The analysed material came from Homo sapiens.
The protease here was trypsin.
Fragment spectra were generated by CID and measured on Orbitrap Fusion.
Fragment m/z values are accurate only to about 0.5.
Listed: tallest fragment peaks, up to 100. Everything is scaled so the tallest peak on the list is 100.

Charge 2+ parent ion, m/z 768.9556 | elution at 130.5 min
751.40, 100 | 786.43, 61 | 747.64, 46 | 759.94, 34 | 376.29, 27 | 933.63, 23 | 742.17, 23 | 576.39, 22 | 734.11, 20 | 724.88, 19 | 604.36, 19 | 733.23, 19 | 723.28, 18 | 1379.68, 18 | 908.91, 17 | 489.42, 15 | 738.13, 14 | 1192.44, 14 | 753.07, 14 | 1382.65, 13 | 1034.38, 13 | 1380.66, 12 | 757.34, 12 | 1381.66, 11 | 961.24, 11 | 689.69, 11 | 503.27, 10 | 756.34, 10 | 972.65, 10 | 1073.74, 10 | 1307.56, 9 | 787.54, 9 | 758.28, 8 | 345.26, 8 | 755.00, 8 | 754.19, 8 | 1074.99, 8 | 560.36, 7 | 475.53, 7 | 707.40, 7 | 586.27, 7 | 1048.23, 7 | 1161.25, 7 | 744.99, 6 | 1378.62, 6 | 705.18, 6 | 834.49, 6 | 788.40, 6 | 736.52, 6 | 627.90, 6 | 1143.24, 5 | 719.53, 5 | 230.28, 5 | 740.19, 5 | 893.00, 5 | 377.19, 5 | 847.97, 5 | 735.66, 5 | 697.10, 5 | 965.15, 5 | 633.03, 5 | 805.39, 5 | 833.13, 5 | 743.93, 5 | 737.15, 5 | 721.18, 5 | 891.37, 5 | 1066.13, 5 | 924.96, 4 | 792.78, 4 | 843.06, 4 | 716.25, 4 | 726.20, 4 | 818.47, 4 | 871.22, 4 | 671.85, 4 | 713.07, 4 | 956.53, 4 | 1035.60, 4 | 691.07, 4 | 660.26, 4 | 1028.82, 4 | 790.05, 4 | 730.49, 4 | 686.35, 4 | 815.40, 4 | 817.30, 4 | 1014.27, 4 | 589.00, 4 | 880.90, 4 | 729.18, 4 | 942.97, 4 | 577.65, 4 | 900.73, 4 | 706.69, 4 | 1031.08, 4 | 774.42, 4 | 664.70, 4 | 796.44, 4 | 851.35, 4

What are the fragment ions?
y1 +K[TMT6plex] 376.29
y2 +L 489.42
y3 +S 576.39
y5 +PL 786.43
y6 +F 933.63
b1 +[TMT6plex]-D 345.26
b3 +GT 503.27
b4 +T 604.36
b5 +F 751.40
b4-18 586.27
parent-18^2 759.94
y1 M+1 377.19
y5 M+1 787.54

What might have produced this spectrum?
[TMT6plex]-DGTTFPLSLK[TMT6plex] (0.99)

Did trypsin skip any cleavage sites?
Zero missed sites.

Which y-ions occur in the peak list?
y1, y2, y3, y5 and y6.

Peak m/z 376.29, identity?
The peak at m/z 376.29 is the ion y1, which here means the last residue (K), charge 1+.